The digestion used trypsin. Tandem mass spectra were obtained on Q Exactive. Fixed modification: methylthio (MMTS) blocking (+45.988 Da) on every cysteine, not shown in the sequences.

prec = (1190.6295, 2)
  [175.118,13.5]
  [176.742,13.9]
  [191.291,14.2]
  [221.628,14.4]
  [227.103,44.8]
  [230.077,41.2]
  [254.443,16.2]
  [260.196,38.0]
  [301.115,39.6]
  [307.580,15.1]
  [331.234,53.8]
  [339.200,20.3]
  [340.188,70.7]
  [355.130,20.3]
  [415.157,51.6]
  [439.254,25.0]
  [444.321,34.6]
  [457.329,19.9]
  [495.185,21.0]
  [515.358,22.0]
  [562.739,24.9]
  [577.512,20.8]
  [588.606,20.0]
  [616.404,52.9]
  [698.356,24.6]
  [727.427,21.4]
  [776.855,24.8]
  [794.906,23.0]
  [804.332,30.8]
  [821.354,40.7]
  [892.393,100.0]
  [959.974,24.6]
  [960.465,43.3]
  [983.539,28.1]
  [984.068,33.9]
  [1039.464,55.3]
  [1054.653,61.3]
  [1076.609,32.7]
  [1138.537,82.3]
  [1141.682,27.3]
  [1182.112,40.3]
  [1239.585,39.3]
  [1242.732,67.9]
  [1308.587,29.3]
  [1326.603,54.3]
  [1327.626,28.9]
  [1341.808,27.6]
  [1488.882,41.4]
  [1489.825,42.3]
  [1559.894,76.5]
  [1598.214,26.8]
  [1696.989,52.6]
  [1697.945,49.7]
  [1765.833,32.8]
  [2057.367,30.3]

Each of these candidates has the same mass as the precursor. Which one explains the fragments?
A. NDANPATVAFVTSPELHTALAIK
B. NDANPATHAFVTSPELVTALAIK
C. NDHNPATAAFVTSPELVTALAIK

B. Count the b and y ions that match: 10 for A, 23 for B and 19 for C.

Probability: 0.99
Identified fragments: 260.196 y_2; 331.234 y_3; 444.321 y_4; 515.358 y_5; 616.404 y_6; 1054.653 y_10; 1141.682 y_11; 1242.732 y_12; 1341.808 y_13; 1488.882 y_14; 1559.894 y_15; 1696.989 y_16; 983.539 y_19²⁺; 230.077 b_2; 301.115 b_3; 415.157 b_4; 821.354 b_8; 892.393 b_9; 1039.464 b_10; 1138.537 b_11; 1239.585 b_12; 1326.603 b_13; 776.855 b_15²⁺; 495.185 b_5-NH3; 804.332 b_8-NH3; 1308.587 b_13-H2O; 959.974 b_19-H2O²⁺; 960.465 b_19-NH3²⁺; 1182.112 prec-NH3²⁺; 227.103 int PE; 340.188 int PEL; 439.254 int PELV